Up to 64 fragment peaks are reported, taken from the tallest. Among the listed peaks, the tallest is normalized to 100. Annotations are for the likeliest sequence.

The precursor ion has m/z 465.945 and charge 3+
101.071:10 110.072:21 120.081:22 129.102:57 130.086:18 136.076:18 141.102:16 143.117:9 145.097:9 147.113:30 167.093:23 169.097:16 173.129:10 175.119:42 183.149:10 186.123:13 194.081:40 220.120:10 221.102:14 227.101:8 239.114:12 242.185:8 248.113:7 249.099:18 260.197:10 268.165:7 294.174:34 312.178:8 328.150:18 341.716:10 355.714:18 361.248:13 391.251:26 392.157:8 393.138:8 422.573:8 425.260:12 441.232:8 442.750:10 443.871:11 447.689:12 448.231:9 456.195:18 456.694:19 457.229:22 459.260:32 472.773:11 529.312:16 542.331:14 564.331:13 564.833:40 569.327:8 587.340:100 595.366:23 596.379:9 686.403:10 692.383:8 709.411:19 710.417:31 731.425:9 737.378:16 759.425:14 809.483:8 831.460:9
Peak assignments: 147.113 y1 +K, 260.197 y2 +L, 361.248 y3 +T, 587.340 y5 +PE, 294.174 y5²⁺, 686.403 y6 +V, 186.123 b1 +[+57.0215]-K, 542.331 b4 +KEV, 710.417 b6 +PA, 355.714 b6²⁺, 809.483 b7 +V, 129.102 y1-H2O, 130.086 y1-NH3, 242.185 y2-H2O, 569.327 y5-H2O, 268.165 int(VPA), 328.150 int(PET), 441.232 int(PETL)
Possible peptides: {"[+57.0215]-KKEVPAVPETLK": 0.75}
Measured neutral mass: 1394.813 Da

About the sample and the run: The sample comes from Homo sapiens. Conditions of this sample: material: anti-Flag immunoprecipitate from whole-cell lysate; extract: Flag affinity pull-down, SDS-PAGE gel bands. Digestion of the proteins employed trypsin. Instrument = Q Exactive HF; fragmentation = HCD.